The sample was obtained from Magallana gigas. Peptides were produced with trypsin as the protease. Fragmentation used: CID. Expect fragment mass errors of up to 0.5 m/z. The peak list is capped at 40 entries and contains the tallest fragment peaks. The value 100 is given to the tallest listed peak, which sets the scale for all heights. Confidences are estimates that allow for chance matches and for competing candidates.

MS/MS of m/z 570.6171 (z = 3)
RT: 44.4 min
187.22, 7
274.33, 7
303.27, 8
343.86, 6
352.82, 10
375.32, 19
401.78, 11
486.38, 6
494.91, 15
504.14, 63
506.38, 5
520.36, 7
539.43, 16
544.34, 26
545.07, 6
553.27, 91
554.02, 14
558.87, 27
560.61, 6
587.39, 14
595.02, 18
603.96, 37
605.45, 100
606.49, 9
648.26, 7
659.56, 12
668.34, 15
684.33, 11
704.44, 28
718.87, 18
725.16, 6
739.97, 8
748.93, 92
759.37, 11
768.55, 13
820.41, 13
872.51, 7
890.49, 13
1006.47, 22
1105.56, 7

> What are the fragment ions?
y2+ +VR = 274.33 | y5+ +TET = 605.45 | y5++ = 303.27 | y6+ +V = 704.44 | y6++ = 352.82 | y8+ +GE = 890.49 | b4+ = 520.36 | b5+ +Q = 648.26 | b7+ +TA = 820.41 | b9+ +GE = 1006.47 | b10+ +V = 1105.56 | b10++ = 553.27 | b11++ +T = 603.96 | b12++ +E = 668.34 | b13++ +T = 718.87 | b14++ +V = 768.55 | y4-H2O+ = 486.38 | y8-H2O+ = 872.51 | b7-H2O++ = 401.78 | b9-H2O++ = 494.91 | b10-H2O++ = 544.34 | b11-H2O++ = 595.02 | b12-H2O++ = 659.56 | b14-H2O++ = 759.37 | y3+ or b6++ = 375.32 | b9++ or y4+ = 504.14 | y5+ isotope = 606.49

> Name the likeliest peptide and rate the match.
KDFEQTAGEVTETVR
Conf.: very high